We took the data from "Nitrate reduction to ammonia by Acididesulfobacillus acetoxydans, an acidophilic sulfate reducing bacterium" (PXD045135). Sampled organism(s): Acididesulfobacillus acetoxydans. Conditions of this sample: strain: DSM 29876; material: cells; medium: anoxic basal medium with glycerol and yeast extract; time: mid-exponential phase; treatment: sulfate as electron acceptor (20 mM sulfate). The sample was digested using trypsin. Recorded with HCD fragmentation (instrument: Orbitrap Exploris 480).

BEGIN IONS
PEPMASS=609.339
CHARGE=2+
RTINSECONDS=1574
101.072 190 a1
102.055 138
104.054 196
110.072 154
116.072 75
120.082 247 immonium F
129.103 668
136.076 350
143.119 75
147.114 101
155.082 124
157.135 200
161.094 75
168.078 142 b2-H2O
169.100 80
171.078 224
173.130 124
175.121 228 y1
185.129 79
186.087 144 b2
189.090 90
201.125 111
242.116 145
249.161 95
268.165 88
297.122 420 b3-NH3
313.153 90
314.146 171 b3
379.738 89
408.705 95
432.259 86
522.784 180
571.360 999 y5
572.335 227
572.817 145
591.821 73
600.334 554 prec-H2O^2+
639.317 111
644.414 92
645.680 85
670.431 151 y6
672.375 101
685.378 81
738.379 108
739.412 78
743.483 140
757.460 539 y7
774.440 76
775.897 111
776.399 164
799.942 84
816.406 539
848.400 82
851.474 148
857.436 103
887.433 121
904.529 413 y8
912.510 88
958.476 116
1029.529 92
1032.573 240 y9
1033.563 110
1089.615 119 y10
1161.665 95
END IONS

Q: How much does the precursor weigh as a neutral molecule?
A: Using (m/z − 1.00728) × 2, the mass is 1216.663 Da.

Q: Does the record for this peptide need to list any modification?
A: No modifications to list.

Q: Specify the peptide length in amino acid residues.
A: Residue count: 11.

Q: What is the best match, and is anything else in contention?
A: QGQFSVPVLSR
Confidence: 0.99
Not ruled out: none found

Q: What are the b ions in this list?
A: b2 and b3.

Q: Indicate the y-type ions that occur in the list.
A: y1, y5, y6, y7, y8, y9 and y10.